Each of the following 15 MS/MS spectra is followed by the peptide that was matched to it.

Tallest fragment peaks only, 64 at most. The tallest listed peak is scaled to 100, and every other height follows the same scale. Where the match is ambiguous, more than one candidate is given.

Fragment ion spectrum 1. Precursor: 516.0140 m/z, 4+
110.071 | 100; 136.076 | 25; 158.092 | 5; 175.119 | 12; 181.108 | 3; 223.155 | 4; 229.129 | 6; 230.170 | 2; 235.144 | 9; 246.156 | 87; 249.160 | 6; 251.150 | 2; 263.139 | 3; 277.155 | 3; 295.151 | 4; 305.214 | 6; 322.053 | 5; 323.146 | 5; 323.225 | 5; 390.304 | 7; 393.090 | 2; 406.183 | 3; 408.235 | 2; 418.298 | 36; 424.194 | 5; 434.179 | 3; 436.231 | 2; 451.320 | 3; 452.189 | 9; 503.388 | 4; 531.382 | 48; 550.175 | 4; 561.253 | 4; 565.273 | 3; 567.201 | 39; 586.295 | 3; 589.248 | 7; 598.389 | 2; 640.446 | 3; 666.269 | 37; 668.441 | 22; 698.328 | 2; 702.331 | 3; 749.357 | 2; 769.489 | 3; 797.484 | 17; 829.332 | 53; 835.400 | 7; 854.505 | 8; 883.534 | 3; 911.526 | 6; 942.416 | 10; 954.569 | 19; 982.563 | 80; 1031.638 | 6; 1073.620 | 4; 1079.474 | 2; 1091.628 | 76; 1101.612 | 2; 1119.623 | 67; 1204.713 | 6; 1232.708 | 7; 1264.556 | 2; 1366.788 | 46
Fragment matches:
imm(H): 110.071
imm(Y): 136.076
y1-NH3: 158.092
y1: 175.119
internal IH-CO: 223.155
y2-NH3: 229.129
internal YV-CO: 235.144
y2: 246.156
internal IY-CO: 249.160
internal IH: 251.150
internal YV: 263.139
internal IY: 277.155
cleaved tag: 305.214
internal C[+45.9877]GD: 322.053
internal GGAH: 323.146
a1: 390.304
internal C[+45.9877]GDA: 393.090
b1: 418.298
a2: 503.388
b2: 531.382
y5-NH3: 550.175
y5: 567.201
a3: 640.446
y6: 666.269
b3: 668.441
a4: 769.489
b4: 797.484
y7: 829.332
b5: 854.505
a6: 883.534
b6: 911.526
y8: 942.416
a7: 954.569
b7: 982.563
y9: 1079.474
a8: 1091.628
b8-H2O: 1101.612
b8: 1119.623
a9: 1204.713
b9: 1232.708
y12: 1264.556
First choice: [+304.2071]-LIHEGGAHIYVC[+45.9877]GDAR, 90%

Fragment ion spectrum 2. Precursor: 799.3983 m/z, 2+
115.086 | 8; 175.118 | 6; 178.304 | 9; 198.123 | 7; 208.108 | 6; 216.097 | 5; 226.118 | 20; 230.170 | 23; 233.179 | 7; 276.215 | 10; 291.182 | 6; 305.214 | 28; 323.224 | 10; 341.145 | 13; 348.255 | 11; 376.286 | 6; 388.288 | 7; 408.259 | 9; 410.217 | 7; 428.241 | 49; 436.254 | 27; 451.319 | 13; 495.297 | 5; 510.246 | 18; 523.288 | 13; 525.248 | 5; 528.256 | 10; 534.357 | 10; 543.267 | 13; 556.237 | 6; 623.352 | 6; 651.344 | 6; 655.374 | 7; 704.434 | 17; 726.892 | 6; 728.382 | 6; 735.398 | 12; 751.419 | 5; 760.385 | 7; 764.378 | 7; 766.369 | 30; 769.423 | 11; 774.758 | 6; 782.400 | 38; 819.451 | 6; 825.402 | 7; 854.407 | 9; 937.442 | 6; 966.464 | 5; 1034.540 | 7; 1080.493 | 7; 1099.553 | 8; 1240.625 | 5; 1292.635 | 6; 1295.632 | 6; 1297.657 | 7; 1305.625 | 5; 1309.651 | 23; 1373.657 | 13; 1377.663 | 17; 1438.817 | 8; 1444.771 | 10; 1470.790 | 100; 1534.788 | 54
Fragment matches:
cleaved tag: 305.214
a1: 408.259
b1: 436.254
y1: 451.319
b2: 523.288
y2-CH4SO: 534.357
a3: 623.352
b3: 651.344
b4: 766.369
First choice: (tmtpro)-MSQDSM(ox)M(ox)K(tmtpro), 90%

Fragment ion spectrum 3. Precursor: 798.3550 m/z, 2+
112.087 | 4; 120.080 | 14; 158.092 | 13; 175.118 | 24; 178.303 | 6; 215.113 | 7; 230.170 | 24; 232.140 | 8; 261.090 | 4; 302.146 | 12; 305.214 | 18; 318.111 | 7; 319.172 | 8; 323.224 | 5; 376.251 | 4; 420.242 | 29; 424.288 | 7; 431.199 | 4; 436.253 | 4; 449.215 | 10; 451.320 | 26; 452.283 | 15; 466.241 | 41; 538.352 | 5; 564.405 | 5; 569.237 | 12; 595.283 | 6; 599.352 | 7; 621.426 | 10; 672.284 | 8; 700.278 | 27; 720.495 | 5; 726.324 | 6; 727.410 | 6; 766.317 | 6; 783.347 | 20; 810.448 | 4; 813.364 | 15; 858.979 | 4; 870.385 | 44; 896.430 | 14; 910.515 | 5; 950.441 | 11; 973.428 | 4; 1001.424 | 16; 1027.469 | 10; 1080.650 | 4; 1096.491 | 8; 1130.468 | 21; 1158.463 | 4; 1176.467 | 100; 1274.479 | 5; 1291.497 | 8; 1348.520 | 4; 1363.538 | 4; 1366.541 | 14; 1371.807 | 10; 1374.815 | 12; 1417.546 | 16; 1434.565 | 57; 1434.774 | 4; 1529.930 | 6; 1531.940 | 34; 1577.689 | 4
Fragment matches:
imm(R-NH3): 112.087
imm(F): 120.080
y1-NH3: 158.092
y1: 175.118
y2-NH3: 215.113
y2: 232.140
internal ME: 261.090
y3-NH3: 302.146
cleaved tag: 305.214
internal GME: 318.111
y3: 319.172
b1: 420.242
internal LGME: 431.199
y4-NH3: 449.215
y4: 466.241
b2: 569.237
y5: 595.283
a3: 672.284
b3: 700.278
y6: 726.324
y7-NH3: 766.317
y7: 783.347
b4: 813.364
b5: 870.385
y8: 896.430
a6: 973.428
b6: 1001.424
y9: 1027.469
b7: 1130.468
y10-H2O: 1158.463
y10: 1176.467
First choice: [+304.2071]-DC[+45.9877]MLGMEFSGR, 90%

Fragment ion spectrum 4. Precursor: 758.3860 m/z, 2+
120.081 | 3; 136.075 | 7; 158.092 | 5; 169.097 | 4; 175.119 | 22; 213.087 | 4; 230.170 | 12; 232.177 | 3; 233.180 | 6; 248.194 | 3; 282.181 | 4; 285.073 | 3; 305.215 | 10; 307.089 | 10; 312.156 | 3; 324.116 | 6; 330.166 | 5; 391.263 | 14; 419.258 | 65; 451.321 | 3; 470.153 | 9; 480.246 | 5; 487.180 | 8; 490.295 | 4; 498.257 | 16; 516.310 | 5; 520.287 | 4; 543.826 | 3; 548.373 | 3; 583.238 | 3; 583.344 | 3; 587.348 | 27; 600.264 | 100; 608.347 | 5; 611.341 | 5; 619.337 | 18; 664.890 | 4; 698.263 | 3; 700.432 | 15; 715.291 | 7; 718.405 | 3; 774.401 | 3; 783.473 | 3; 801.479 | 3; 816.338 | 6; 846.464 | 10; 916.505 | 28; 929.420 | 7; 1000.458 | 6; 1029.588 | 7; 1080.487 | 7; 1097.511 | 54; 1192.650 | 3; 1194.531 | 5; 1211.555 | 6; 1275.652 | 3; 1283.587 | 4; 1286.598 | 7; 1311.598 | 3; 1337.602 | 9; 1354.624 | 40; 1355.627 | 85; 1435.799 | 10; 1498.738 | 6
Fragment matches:
imm(Y): 136.075
y1-NH3: 158.092
internal PA: 169.097
y1: 175.119
internal PAL: 282.181
cleaved tag: 305.215
y2-NH3: 307.089
internal LTD-H2O: 312.156
y2: 324.116
internal LTD: 330.166
a1: 391.263
b1: 419.258
y3-NH3: 470.153
y3: 487.180
internal PALTD: 498.257
b2: 516.310
y4-NH3: 583.238
b3: 587.348
y4: 600.264
internal PALTDI: 611.341
y5-NH3: 698.263
b4: 700.432
y5: 715.291
b5-H2O: 783.473
b5: 801.479
y6: 816.338
b6: 916.505
y7: 929.420
y8: 1000.458
b7: 1029.588
y9-NH3: 1080.487
y9: 1097.511
b8: 1192.650
First choice: [+304.2071]-NPALTDIYC[+45.9877]R, 90%

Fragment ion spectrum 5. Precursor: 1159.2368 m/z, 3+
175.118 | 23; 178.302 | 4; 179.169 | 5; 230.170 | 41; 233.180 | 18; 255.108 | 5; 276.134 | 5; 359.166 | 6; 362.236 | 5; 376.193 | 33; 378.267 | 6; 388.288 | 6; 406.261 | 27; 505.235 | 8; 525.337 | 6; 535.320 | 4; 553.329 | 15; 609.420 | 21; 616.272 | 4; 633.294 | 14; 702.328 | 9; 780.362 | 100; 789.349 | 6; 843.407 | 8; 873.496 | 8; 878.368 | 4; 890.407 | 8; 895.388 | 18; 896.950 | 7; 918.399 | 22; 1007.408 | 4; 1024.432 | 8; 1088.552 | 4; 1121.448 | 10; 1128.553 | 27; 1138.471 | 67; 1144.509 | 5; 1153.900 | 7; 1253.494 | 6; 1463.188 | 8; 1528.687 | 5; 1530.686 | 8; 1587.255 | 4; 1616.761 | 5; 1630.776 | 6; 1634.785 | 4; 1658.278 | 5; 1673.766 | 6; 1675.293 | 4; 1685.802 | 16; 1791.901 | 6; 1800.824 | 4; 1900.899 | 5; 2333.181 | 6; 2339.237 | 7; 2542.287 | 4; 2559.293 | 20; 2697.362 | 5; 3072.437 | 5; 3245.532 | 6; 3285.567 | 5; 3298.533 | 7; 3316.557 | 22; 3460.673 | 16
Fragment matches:
y1: 175.118
internal FQ: 276.134
y3-NH3: 359.166
y3: 376.193
a1: 378.267
b1: 406.261
y4: 505.235
a2: 525.337
b2-H2O: 535.320
b2: 553.329
y5-NH3: 616.272
y5: 633.294
b3: 702.328
y6: 780.362
y11(2+): 843.407
internal PEK[+304.2071]VD: 873.496
y7-NH3: 878.368
a5: 890.407
y7: 895.388
b5: 918.399
y8-NH3: 1007.408
y8: 1024.432
y9-NH3: 1121.448
y9: 1138.471
y10: 1253.494
y11: 1685.802
y12: 1800.824
First choice: [+304.2071]-TFC[+45.9877]SEPEK[+304.2071]VDK[+304.2071]DNEDFQESNR, 90%

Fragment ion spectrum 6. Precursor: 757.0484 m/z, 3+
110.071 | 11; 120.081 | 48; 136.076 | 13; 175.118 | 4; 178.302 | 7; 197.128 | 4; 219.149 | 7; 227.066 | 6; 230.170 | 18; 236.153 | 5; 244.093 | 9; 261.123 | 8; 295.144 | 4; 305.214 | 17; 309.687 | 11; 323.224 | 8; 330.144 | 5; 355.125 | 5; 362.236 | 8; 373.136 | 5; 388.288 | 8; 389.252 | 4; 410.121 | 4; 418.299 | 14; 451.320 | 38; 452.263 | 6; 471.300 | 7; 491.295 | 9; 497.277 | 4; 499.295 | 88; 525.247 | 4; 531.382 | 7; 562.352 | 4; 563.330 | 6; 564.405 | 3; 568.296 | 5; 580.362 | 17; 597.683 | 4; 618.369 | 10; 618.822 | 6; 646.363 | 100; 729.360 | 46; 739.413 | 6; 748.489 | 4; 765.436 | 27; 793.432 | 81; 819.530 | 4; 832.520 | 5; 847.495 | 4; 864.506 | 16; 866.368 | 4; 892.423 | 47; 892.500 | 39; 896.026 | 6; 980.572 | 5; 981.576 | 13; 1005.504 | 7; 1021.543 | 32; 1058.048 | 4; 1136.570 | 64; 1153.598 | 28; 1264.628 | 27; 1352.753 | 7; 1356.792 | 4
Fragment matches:
imm(H): 110.071
imm(F): 120.081
imm(Y): 136.076
internal DQ: 244.093
internal FF: 295.144
cleaved tag: 305.214
internal EDQ-H2O: 355.125
b1: 362.236
internal EDQ: 373.136
y1: 451.320
a2: 471.300
b2: 499.295
y2-H2O: 562.352
y2: 580.362
a3: 618.369
b3: 646.363
y3: 729.360
a4: 765.436
b4: 793.432
a5: 864.506
y4: 892.423
b5: 892.500
y5: 1005.504
b6: 1021.543
b7: 1136.570
b8: 1264.628
First choice: [+304.2071]-GHFFVEDQIYC[+45.9877]EK[+304.2071], 90%

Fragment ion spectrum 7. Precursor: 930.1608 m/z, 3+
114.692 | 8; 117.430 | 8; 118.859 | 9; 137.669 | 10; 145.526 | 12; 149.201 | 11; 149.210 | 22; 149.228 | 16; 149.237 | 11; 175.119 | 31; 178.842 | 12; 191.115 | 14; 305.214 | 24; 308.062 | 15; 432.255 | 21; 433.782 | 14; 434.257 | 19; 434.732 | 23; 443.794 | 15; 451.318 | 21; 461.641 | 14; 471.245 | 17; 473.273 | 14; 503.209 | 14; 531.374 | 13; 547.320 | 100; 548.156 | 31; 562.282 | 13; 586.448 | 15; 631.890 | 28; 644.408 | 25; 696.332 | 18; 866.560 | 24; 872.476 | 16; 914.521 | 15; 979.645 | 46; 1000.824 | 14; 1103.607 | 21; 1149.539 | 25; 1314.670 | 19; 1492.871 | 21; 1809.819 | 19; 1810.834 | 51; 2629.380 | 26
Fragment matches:
y1: 175.119
cleaved tag: 305.214
b2(2+): 433.782
b1: 434.257
y4-NH3: 473.273
y5: 547.320
b5(2+): 631.890
b2: 866.560
b3: 979.645
y11: 1149.539
b7: 1492.871
y16: 1809.819
First choice: (tmtpro)-EK(tmtpro)LPWTEFAESAEDGLTTR, 90%

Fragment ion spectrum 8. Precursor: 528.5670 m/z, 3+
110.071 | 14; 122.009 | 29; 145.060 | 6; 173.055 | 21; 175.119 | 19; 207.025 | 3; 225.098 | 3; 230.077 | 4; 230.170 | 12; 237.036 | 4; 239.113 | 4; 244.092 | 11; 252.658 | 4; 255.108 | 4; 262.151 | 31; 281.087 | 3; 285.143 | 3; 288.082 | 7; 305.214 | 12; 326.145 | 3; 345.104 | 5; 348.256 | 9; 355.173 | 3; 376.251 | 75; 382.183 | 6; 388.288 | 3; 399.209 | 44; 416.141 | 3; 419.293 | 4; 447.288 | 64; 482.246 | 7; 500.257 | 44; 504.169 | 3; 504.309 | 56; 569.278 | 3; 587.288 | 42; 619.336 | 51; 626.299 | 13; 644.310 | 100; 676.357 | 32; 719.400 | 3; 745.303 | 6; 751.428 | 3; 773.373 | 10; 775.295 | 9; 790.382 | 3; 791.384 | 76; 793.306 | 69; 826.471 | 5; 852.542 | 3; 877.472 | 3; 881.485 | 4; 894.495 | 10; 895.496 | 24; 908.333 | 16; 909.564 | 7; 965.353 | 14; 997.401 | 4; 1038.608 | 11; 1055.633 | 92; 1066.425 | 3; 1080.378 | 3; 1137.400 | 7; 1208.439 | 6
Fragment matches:
imm(H): 110.071
internal GS: 145.060
internal GD: 173.055
y1: 175.119
internal C[+45.9877]G: 207.025
internal HS: 225.098
internal GDG: 230.077
internal TH: 239.113
internal AGD: 244.092
y2: 262.151
y5-H2O(2+): 285.143
internal DGD: 288.082
cleaved tag: 305.214
internal STH: 326.145
internal GDGD: 345.104
a1: 348.256
b1: 376.251
y3-NH3: 382.183
y3: 399.209
a2: 419.293
b2: 447.288
y4-H2O: 482.246
y4: 500.257
b3: 504.309
y5-H2O: 569.278
y5: 587.288
b4: 619.336
y6-H2O: 626.299
y6: 644.310
b5: 676.357
b6-H2O: 773.373
y7-H2O: 775.295
b6: 791.384
y7: 793.306
y8: 908.333
y9: 965.353
b8: 997.401
b9-H2O: 1066.425
y10: 1080.378
y11: 1137.400
y12: 1208.439
First choice: [+304.2071]-AAGDGDC[+45.9877]GSTHSR, 90%

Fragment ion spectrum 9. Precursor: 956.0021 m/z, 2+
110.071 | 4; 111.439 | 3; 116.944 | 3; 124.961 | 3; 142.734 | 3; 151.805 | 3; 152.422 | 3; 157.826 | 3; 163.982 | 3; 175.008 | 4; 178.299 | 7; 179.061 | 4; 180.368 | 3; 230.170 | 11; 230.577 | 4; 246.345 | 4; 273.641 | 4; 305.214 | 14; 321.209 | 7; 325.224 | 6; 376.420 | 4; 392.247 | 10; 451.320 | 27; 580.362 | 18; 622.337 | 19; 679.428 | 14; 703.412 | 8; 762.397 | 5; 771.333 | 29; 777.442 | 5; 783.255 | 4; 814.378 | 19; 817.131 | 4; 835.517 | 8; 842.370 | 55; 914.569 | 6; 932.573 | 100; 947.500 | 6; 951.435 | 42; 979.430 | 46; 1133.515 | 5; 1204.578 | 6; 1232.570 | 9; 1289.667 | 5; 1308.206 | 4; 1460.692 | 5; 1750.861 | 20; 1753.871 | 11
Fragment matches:
imm(H): 110.071
cleaved tag: 305.214
b1: 392.247
y1: 451.320
y2: 580.362
b3: 622.337
y3: 679.428
b4: 771.333
a5: 814.378
y5: 835.517
b5: 842.370
y6-H2O: 914.569
y6: 932.573
a6: 951.435
b6: 979.430
a9: 1204.578
b9: 1232.570
y9: 1289.667
b11: 1460.692
First choice: [+304.2071]-STEC[+45.9877]AHPGVVEK[+304.2071], 90%

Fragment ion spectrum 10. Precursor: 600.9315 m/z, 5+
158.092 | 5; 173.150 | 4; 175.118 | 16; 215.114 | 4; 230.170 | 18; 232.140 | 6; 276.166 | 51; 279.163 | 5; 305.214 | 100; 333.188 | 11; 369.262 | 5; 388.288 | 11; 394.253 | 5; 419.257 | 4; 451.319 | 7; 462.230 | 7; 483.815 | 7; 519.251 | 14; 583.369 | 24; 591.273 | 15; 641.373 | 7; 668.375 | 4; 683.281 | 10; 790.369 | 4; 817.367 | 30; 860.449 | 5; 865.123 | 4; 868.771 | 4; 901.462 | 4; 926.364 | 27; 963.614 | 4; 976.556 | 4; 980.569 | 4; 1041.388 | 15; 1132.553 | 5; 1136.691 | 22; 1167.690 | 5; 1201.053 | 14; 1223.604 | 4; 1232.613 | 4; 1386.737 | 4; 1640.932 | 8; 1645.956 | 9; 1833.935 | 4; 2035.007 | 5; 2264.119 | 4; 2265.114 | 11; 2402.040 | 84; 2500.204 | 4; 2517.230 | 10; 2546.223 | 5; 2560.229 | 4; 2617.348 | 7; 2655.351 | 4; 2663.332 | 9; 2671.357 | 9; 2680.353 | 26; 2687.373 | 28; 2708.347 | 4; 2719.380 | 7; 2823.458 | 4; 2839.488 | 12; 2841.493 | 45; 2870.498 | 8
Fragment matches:
y1-NH3: 158.092
y1: 175.118
y2-NH3: 215.114
y2: 232.140
cleaved tag: 305.214
y3: 333.188
b1(2+): 369.262
y4: 462.230
b3(2+): 483.815
y5: 591.273
b6(2+): 641.373
b7-NH3(2+): 668.375
y7: 817.367
y12(2+): 860.449
y17(2+): 1132.553
b5: 1167.690
y13: 1833.935
y15: 2035.007
y17: 2264.119
y17 iso1: 2265.114
First choice: (tmtpro)-K(tmtpro)TQSNNAENK(tmtpro)RPEEETGR, 99%

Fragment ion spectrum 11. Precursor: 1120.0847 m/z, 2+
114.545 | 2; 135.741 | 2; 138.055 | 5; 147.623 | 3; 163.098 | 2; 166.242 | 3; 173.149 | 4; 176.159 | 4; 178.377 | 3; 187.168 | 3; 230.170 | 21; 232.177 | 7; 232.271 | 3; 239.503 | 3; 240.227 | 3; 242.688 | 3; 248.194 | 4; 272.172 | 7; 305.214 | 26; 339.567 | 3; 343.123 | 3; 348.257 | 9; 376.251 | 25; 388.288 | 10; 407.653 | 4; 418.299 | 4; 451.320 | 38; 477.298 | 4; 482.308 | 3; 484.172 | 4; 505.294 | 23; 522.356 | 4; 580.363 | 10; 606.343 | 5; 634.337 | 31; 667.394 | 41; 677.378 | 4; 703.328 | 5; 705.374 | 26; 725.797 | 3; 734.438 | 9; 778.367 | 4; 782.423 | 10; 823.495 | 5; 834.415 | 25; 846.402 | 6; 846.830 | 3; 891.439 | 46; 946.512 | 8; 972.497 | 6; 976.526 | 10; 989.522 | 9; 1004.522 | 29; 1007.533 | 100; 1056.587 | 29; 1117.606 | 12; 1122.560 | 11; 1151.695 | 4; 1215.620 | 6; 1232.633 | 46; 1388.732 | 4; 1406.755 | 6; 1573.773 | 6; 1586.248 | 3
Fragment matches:
cleaved tag: 305.214
a1: 348.257
b1: 376.251
y1: 451.320
a2: 477.298
b2: 505.294
y2: 580.363
a3: 606.343
b3: 634.337
y3: 667.394
a4: 677.378
b4: 705.374
y4: 782.423
b5: 834.415
b6: 891.439
a7: 976.526
y6-H2O: 989.522
b7: 1004.522
y6: 1007.533
b8: 1117.606
y7: 1122.560
b9: 1232.633
y10-NH3: 1388.732
First choice: (tmtpro)-AEEAEGILDPQDSEK(tmtpro), 99%

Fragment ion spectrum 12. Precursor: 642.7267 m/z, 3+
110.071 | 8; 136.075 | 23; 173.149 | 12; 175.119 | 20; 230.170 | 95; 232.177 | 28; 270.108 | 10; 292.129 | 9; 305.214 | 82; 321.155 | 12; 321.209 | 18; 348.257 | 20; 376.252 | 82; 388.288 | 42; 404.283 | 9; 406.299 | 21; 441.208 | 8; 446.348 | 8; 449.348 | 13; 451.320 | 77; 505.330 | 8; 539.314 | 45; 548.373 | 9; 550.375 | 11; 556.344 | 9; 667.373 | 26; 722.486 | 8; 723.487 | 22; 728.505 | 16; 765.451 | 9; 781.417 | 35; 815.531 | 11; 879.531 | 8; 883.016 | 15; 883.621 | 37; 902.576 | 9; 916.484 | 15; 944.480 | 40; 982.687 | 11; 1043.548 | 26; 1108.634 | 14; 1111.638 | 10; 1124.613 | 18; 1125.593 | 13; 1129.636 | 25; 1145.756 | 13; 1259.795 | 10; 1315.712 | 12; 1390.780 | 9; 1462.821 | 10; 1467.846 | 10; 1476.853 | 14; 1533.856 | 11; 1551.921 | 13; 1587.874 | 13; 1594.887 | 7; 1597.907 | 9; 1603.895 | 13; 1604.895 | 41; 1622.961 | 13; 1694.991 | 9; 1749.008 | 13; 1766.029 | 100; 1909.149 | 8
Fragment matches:
imm(Y): 136.075
cleaved tag: 305.214
a1: 348.257
b1: 376.252
y1: 451.320
b2: 539.314
b3: 667.373
b4: 781.417
y2: 883.621
a5: 916.484
b5: 944.480
y3: 982.687
b6: 1043.548
y4: 1145.756
y5: 1259.795
First choice: (tmtpro)-AYQNYVK(tmtpro)K(tmtpro), 99%

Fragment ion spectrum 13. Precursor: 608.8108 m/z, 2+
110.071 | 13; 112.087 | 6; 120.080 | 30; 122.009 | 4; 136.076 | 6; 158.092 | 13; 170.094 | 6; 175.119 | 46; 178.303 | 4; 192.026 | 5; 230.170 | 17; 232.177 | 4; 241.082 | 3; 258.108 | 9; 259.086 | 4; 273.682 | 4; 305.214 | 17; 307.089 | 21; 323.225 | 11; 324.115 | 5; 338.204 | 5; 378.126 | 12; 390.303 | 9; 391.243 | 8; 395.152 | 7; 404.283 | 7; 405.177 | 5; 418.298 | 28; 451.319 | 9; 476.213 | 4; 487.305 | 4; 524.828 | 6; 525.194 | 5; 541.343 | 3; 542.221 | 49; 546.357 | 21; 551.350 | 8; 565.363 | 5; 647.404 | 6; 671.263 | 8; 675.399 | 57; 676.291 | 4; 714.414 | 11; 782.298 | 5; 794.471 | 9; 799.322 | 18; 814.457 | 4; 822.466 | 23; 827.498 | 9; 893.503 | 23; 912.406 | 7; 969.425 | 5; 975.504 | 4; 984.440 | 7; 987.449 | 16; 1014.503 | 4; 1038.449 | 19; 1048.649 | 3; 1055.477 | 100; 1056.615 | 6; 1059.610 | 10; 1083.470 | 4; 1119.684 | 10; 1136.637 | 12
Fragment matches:
imm(R-NH3): 112.087
imm(F): 120.080
y1-NH3: 158.092
y1: 175.119
internal QE: 258.108
cleaved tag: 305.214
y2-NH3: 307.089
y2: 324.115
y3-NH3: 378.126
a1: 390.303
y3: 395.152
internal QEF: 405.177
b1: 418.298
internal QEFA: 476.213
y4-NH3: 525.194
y4: 542.221
b2: 546.357
a3: 647.404
y5: 671.263
b3: 675.399
y6-NH3: 782.298
a4: 794.471
y6: 799.322
b4: 822.466
b5: 893.503
First choice: [+304.2071]-LQEFAC[+45.9877]R, 90%

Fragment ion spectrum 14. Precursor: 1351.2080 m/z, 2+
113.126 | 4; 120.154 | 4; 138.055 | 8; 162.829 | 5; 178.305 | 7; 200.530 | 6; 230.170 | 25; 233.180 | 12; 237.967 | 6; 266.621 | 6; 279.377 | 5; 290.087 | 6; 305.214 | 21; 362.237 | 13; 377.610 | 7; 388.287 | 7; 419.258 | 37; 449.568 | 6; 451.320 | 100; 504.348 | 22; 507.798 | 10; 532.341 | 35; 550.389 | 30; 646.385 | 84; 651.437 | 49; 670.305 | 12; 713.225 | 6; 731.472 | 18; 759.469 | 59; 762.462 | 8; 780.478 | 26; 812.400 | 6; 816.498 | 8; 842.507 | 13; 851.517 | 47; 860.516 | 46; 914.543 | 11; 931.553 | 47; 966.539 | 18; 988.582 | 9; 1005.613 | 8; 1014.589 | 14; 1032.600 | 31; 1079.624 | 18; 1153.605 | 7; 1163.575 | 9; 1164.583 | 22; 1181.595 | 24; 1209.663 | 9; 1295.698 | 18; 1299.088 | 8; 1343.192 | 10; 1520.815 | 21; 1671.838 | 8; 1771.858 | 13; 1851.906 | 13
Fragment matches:
cleaved tag: 305.214
b1: 362.237
b2: 419.258
y1: 451.320
a3: 504.348
b3: 532.341
y2: 550.389
b4: 646.385
y3: 651.437
internal PQSELD: 670.305
a5: 731.472
b5: 759.469
y4-H2O: 762.462
y4: 780.478
b6-H2O: 842.507
y5: 851.517
b6: 860.516
b7: 931.553
y6: 966.539
b8-H2O: 1014.589
b8: 1032.600
y7: 1079.624
a9: 1153.605
b9: 1181.595
y9: 1295.698
y11: 1520.815
First choice: [+304.2071]-GGINLTATC[+45.9877]PQSELDAETVK[+304.2071], 90%

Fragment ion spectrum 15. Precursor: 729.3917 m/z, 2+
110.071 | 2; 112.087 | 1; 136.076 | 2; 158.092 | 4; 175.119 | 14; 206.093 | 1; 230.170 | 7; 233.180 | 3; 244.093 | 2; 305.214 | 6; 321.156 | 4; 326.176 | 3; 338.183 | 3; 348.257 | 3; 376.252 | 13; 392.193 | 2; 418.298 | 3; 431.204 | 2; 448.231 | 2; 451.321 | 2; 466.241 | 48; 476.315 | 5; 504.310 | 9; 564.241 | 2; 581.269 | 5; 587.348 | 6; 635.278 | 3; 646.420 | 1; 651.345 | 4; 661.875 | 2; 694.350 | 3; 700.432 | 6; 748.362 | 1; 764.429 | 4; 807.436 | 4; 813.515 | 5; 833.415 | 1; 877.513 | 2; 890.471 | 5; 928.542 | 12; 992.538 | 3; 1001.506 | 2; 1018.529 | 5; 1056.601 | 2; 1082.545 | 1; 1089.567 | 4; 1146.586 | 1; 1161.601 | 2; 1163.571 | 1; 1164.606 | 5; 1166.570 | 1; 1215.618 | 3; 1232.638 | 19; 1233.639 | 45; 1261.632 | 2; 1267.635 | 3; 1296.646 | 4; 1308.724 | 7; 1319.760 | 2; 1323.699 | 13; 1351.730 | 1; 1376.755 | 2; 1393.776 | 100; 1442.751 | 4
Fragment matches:
imm(R-NH3): 112.087
imm(Y): 136.076
y1-NH3: 158.092
y1: 175.119
cleaved tag: 305.214
y2-NH3: 321.156
y2: 338.183
a1: 348.257
b1: 376.252
y3-H2O: 448.231
y3: 466.241
a2: 476.315
b2: 504.310
y4-NH3: 564.241
y4: 581.269
b3-CH4SO: 587.348
b3: 651.345
y5: 694.350
b4-CH4SO: 700.432
b4: 764.429
y6: 807.436
b5-CH4SO: 813.515
b5: 877.513
y7-CH4SO: 890.471
b6-CH4SO: 928.542
b6: 992.538
y8-CH4SO: 1018.529
b7-CH4SO: 1056.601
First choice: (tmtpro)-AQM(ox)LLDQYR, 99%

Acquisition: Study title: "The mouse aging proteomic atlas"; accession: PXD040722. Source species: Mus musculus. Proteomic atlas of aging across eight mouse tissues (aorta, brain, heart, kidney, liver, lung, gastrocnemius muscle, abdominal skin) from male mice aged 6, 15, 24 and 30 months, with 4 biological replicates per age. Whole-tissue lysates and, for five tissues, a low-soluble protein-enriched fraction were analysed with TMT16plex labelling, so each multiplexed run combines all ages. Peptides were produced with trypsin as the protease. The experiment used Orbitrap Fusion Lumos as its mass spectrometer.